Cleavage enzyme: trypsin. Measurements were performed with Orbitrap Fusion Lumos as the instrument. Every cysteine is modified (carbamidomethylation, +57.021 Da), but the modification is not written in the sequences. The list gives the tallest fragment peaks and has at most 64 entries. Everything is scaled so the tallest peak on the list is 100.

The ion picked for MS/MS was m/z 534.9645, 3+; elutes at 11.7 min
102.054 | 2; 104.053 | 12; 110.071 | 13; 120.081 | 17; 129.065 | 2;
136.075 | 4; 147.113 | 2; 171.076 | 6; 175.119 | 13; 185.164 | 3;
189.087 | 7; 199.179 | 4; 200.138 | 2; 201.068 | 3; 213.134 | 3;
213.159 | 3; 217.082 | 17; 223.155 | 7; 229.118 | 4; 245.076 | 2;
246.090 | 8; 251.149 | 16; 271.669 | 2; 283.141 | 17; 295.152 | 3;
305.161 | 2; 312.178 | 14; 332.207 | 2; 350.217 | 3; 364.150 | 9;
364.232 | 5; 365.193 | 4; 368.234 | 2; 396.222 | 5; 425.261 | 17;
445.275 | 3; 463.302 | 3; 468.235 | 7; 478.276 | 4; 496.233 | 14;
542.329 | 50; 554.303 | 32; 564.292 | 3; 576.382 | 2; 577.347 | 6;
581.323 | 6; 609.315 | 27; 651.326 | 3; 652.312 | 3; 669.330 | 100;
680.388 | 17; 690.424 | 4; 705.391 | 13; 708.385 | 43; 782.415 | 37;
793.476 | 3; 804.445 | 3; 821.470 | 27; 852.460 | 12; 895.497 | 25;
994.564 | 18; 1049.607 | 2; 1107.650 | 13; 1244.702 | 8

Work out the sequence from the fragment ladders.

Taking the precursor at m/z 534.9645 with its charge of 3+, we get a neutral mass of 1601.872 Da.

y ladder, starting at 19.018 for water plus a proton, read from the C-terminus:
y1 175.119: +156.101 = R
y2 312.178: +137.059 = H
y3 425.261: +113.083 = L/I
y4 554.303: +129.042 = E
y5 669.330: +115.027 = D
y6 782.415: +113.085 = L/I
y7 895.497: +113.082 = L/I
y8 994.564: +99.067 = V
y9 1107.650: +113.086 = L/I
y10 1244.702: +137.052 = H
From: last y ion; to: whole peptide (MH+); difference: 358.18 = residues left unassigned

Series: b; read from: N-terminus; start: a proton (1.007):
b2 246.090: +245.083 = a mass that would fit M + N
b4 496.233: +250.143 = a mass that would fit H + L/I
b5 609.315: +113.082 = L/I
b6 708.385: +99.070 = V
b7 821.470: +113.085 = L/I

b 246.090 plus y 1244.702 differs from the neutral mass plus two protons by 113.09 = L/I

What the steps support is [245.083 Da]LHLVLLDELHR; they leave the rest open. Each L may be isoleucine.

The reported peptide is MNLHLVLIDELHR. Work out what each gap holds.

- MN: calculated 245.083, observed 245.083
Whole peptide: calculated 1601.871 Da, measured 1601.872.

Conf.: very strong, 99%
Assignments:
102.054	imm E
104.053	imm M
110.071	imm H
175.119	y1
185.164	int. LV-CO
213.134	y3^2
213.159	int. LV
217.082	int. DE-CO
223.155	int. LH-CO
229.118	int. ID
245.076	int. DE
246.090	b2
251.149	int. LH
295.152	y2-NH3
305.161	b5^2
312.178	y2
350.217	int. HLV
364.232	int. LHL
365.193	int. NLH
425.261	y3
463.302	int. LHLV
468.235	a4
478.276	int. NLHL
496.233	b4
554.303	y4
581.323	a5
609.315	b5
651.326	y5-H2O
669.330	y5
680.388	a6
708.385	b6
782.415	y6
793.476	a7
804.445	b7-NH3
821.470	b7
895.497	y7
994.564	y8
1107.650	y9
1244.702	y10